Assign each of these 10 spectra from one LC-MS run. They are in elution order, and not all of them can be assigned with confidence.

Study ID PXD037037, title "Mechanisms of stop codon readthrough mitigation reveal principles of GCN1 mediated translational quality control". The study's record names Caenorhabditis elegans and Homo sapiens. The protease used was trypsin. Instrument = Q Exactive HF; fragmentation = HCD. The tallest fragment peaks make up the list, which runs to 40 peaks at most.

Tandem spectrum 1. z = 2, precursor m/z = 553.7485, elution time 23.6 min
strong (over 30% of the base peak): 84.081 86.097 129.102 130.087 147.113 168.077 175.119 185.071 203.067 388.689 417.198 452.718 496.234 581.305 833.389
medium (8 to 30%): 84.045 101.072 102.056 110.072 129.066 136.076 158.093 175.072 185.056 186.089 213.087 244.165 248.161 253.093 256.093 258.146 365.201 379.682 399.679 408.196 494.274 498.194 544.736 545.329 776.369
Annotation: nothing assigned
Sequence: unknown

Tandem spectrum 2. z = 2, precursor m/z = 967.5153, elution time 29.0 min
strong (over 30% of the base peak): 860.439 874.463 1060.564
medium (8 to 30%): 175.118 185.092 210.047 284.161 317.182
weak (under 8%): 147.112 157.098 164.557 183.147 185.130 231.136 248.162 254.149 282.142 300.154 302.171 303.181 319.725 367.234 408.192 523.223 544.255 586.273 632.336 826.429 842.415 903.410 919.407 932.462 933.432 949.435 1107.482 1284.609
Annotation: nothing assigned
Sequence: no reliable match

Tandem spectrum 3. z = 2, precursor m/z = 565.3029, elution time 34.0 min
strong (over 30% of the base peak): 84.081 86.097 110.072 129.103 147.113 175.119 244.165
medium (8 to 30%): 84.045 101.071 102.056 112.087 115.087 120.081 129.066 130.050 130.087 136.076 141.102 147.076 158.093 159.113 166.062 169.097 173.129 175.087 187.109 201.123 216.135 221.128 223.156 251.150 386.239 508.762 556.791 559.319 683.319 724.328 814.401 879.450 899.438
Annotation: nothing assigned
Sequence: not identified

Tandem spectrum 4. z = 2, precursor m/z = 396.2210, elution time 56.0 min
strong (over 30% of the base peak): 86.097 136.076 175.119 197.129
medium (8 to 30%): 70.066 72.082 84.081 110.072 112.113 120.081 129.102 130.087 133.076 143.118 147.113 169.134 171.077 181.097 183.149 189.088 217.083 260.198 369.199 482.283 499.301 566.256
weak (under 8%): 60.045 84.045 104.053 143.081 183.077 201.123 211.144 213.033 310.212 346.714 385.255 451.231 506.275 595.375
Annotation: nothing assigned
Sequence: unassigned

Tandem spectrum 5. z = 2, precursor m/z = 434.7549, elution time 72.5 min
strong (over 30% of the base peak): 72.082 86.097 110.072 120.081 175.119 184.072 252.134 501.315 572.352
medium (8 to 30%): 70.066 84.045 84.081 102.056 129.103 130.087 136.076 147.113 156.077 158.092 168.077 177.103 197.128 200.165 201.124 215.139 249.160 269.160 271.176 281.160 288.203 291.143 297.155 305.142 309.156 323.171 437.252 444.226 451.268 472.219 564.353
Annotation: nothing assigned
Sequence: no peptide assigned

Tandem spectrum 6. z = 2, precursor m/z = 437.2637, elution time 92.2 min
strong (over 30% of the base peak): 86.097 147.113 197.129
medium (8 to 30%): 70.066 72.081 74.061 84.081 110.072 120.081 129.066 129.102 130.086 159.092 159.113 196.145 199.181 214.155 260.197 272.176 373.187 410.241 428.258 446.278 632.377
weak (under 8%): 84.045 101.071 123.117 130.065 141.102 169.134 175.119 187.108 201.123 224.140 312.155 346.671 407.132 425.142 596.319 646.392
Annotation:
ion	m/z
y1 +K	147.113
y2 +I	260.197
y3 +W	446.278
y5 +SV	632.377
y1-H2O	129.102
y1-NH3	130.086
b2-H2O	224.140
b3-NH3	312.155
b4-H2O	410.241
b5-H2O	596.319
a1	101.071
a2	214.155
internal-SV-CO	159.113
internal-SV	187.108
internal-IS	201.123
internal-SVW	373.187
V immonium	72.081
Q-NH3 immonium	84.045
K-NH3 immonium	84.081
L/I immonium	86.097
W immonium	159.092
Sequence: QISVWIK [good]
Calculated monoisotopic mass: 872.5120 Da
Residues the ladder does not order: Q1-I2, S3-V4

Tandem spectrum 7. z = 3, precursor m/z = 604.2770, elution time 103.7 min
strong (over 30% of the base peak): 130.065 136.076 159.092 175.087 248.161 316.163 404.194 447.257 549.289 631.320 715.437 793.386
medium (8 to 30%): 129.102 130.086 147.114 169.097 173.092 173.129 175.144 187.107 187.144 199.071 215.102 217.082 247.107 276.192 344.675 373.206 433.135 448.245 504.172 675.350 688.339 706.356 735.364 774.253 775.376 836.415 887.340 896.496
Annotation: nothing assigned
Sequence: no peptide assigned

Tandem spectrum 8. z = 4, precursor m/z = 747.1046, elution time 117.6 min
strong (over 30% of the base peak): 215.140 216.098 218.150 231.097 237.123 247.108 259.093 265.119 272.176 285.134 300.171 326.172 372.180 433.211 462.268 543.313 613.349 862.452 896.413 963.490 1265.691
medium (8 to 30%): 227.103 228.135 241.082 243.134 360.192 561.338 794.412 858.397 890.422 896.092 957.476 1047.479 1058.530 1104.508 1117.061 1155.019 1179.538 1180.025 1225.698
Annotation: nothing assigned
Sequence: none found

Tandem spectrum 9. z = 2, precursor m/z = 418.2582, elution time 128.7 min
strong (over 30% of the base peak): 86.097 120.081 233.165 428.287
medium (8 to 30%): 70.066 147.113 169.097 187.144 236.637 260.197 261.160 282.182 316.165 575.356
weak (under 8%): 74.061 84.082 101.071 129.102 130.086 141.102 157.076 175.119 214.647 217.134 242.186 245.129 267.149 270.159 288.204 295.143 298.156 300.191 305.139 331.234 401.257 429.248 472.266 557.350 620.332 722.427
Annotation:
ion	m/z
y1 +K	147.113
y2 +L	260.197
y3 +A	331.234
y4 +P	428.287
y4 2+	214.647
y5 +F	575.356
y6 +F	722.427
b2 +LF	261.160
y1-H2O	129.102
y1-NH3	130.086
y2-H2O	242.186
a2	233.165
internal-PA-CO	141.102
internal-PA	169.097
internal-FP-CO	217.134
internal-FP	245.129
internal-FF-CO	267.149
internal-PAL	282.182
internal-FF	295.143
internal-FPA	316.165
internal-FPAL	429.248
P immonium	70.066
K-NH3 immonium	84.082
L/I immonium	86.097
F immonium	120.081
Sequence: LFFPALK [good]
Calculated monoisotopic mass: 834.5004 Da
Residues the ladder does not order: none

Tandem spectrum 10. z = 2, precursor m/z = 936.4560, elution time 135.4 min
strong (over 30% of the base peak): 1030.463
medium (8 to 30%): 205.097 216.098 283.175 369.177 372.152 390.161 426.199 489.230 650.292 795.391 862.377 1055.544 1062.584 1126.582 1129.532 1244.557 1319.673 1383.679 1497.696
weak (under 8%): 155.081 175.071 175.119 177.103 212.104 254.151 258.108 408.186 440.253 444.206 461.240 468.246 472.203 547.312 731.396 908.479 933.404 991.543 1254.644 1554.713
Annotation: nothing assigned
Sequence: unassigned